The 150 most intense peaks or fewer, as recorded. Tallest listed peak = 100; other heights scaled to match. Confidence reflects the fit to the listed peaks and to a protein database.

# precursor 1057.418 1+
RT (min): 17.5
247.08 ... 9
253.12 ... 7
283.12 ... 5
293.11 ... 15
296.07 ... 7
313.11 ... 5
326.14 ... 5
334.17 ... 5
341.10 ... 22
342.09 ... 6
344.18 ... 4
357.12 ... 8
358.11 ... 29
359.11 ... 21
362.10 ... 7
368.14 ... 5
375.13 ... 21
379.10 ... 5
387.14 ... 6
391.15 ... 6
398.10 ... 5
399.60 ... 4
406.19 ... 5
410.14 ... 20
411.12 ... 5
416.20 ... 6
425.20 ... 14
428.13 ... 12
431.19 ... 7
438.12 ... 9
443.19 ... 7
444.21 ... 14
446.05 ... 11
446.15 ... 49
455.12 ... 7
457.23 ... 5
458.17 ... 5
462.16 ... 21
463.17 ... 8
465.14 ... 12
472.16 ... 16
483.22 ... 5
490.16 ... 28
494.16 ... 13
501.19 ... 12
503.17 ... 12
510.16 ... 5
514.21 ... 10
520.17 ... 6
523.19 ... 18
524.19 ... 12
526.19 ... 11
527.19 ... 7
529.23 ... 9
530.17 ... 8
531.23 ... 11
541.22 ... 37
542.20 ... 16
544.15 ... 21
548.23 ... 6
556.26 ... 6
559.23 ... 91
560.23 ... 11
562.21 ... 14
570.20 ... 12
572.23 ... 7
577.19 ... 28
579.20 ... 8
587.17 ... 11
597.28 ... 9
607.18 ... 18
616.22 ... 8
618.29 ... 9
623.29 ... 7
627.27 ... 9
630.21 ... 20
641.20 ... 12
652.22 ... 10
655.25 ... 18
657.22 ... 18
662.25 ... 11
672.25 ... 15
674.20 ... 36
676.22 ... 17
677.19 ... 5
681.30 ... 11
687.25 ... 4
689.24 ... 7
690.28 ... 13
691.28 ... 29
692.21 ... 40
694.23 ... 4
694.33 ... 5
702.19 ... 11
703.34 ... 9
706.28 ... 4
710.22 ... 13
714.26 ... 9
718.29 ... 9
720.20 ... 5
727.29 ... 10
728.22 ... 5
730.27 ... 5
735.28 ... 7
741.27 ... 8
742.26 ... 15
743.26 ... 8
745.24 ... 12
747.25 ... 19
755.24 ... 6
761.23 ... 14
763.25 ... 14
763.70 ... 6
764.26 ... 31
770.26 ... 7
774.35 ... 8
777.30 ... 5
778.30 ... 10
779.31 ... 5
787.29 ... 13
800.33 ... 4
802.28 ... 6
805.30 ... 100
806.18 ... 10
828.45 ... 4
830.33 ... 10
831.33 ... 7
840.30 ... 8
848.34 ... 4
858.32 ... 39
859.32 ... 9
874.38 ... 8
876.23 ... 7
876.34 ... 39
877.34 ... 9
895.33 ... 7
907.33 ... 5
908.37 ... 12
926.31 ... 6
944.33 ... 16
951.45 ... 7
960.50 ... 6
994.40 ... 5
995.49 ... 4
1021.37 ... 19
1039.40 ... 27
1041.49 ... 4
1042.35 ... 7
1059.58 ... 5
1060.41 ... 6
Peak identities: y2 +AY (253.12), y6 (742.26), y8 +SD (944.33), b4 (444.21), b5 +D (559.23), b6 +M (690.28), b7 +D (805.30), b8 +A (876.34), y8-H2O (926.31), b5-H2O (541.22), b5-NH3 (542.20), b6-H2O (672.25), b7-H2O (787.29), b8-H2O (858.32), a7 (777.30), a8 (848.34), precursor-H2O (1039.40), internal-DQD (359.11), internal-DMD (362.10), internal-QDM (375.13), internal-SDQD (446.15), internal-DQDM (490.16), b5 M+1 (560.23), y6 M+1 (743.26), b8-H2O M+1 (859.32), b8 M+1 (877.34)
Candidate: ISDQDMDAY
Assignment confidence: 90%
Close rivals: none
Formula: C43H64N10O19S; Calculated monoisotopic mass: 1056.4070 Da; Explained intensity: 33%; Cleavages seen: 7 of 8; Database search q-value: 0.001; Source protein: Plexin-A3 (PLXNA3, P51805); Location: 1801-1809; Measured neutral mass: 1056.411 Da; Residues whose order the peaks leave open: S2-D3

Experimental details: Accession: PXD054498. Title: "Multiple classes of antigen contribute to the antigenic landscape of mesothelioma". Organism: Homo sapiens. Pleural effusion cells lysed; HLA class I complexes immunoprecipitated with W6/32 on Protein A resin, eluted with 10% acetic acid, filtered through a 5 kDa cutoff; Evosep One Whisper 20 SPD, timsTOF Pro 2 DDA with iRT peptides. Conditions of this sample: material: pleural effusion cells; clinical group: epithelioid malignant pleural mesothelioma; extract: HLA class I peptides (W6/32 immunoprecipitation). Peptides analyzed as is, no protease digest. MS/MS acquired on Bruker Daltonics timsTOF series.